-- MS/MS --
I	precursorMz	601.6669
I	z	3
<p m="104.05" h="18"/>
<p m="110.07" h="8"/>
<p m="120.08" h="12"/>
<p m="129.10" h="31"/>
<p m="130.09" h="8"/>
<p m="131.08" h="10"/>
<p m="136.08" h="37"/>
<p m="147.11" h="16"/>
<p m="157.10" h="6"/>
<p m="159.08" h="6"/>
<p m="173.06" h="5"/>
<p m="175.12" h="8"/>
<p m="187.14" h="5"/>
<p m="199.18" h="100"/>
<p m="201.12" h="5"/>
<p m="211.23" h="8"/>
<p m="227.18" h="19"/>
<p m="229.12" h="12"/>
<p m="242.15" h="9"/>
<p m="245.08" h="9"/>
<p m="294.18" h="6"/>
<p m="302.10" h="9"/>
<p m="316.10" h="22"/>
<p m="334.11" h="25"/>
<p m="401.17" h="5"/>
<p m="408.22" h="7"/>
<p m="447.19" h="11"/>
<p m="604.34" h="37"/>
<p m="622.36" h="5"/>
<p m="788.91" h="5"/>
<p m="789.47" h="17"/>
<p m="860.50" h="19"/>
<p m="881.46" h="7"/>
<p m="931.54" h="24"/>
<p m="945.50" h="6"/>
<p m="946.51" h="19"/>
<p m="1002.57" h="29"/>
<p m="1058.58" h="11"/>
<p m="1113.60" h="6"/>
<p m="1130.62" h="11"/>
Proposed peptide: IIN(deam)SMLQAAAGKPVNFK
Estimated confidence: 0.95
Elemental formula: C81H135N21O23S
Monoisotopic mass: 1801.9760 Da
Precursor mass error: +1.6 ppm
Matched intensity: 74%
Cleavages seen: 11 of 16
Protein: Global transcriptional regulator CodY (codY, P39779)
Species: Bacillus subtilis
Observed mass: 1801.979 Da
Fragment annotation:
- y1, 147.11
- y2, 294.18
- y3, 408.22
- y5, 604.34
- y7, 789.47
- y8, 860.50
- y9, 931.54
- y10, 1002.57
- y11, 1130.62
- y12²⁺, 622.36
- y15²⁺, 788.91
- b2, 227.18
- y1-H2O, 129.10
- y1-NH3, 130.09
- y11-NH3, 1113.60
- a2, 199.18
- internal IN(deam)-CO, 201.12
- internal IN(deam), 229.12
- internal LQ, 242.15
- internal N(deam)SM-H2O, 316.10
- internal N(deam)SM, 334.11
- internal IN(deam)SM, 447.19
- immonium M, 104.05
- immonium F, 120.08

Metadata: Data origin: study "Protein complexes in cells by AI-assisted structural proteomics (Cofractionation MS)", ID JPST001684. Origin (species): Bacillus subtilis subsp. subtilis str. 168. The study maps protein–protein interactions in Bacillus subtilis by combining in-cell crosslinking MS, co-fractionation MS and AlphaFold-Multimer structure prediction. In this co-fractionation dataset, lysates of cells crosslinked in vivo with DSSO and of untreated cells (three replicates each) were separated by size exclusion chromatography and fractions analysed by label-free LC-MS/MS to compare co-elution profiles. The sample: strain: 168. Protease: trypsin. Measurements were performed with Q Exactive as the instrument.